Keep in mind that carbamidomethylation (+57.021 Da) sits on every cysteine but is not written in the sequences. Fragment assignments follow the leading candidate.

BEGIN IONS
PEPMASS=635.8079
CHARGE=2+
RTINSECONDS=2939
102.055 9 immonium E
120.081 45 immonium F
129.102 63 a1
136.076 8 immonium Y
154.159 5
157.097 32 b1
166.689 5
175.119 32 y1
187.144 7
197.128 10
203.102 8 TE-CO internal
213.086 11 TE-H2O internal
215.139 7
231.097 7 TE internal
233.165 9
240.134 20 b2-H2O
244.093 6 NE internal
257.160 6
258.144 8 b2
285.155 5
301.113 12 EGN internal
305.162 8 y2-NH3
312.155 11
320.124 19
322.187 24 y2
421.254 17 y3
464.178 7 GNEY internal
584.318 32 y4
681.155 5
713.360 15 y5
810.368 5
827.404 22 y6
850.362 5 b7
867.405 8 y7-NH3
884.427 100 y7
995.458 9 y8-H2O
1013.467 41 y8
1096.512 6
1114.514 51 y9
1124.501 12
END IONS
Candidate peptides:
1) [+43.0058]-LTEGNEYVFR, 99%
Modifications: carbamylation on the N-terminus; Elemental formula: C56H83N15O19; Protein match: Titin (TTN, Q8WZ42); Residues: 30823-30832

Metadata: Sample organism: Homo sapiens. Protein digestion was performed with trypsin. Fragmented using HCD.